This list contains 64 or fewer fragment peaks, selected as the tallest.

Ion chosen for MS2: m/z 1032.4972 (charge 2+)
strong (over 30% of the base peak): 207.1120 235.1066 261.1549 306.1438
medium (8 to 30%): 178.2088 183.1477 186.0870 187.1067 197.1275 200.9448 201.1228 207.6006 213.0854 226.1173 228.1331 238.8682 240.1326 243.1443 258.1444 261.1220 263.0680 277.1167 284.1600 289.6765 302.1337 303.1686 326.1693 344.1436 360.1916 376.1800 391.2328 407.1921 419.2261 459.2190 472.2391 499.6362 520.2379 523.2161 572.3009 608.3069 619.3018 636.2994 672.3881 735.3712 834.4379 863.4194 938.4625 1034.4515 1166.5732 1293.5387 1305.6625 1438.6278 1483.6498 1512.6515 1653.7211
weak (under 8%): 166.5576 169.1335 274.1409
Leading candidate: AYALFEKDVEYVIM(+15.99)DNK, 99%
Modified residues: oxidation on M14
Chemical formula: C94H142N20O30S
Error: -6.0 ppm
Cleavages seen: 10 of 16
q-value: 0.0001
Observed mass: 2062.980 Da
Order taken from the database: A1-Y2, F5-D8, V9-E10, N16-K17
Fragment matches: 261.1549 = y(2) +NK, 376.1800 = y(3) +D, 523.2161 = y(4) +M(+15.99), 636.2994 = y(5) +I, 735.3712 = y(6) +V, 235.1066 = b(2) +AY, 306.1438 = b(3) +A, 419.2261 = b(4) +L, 938.4625 = b(8), 1166.5732 = b(10) +VE, 243.1443 = y(2)-H2O, 459.2190 = y(4)-CH4SO, 572.3009 = y(5)-CH4SO, 834.4379 = y(7)-CH4SO, 1305.6625 = y(11)-CH4SO, 207.1120 = a(2), 391.2328 = a(4), 240.1326 = int(EK-H2O), 258.1444 = int(EK), 263.0680 = int(M(+15.99)D), 277.1167 = int(FE), 344.1436 = int(DVE), 360.1916 = int(VIM(+15.99)), 472.2391 = int(EKDV), 520.2379 = int(FEKD)

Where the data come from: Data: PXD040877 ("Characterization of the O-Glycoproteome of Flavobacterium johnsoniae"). The origin of the sample is Flavobacterium johnsoniae UW101. Recorded for this sample: strain: UW101; material: soluble fraction; extract: SDS-PAGE gel bands, trypsin digest. Cleaved with trypsin. For these measurements the instrument was Orbitrap Fusion Lumos.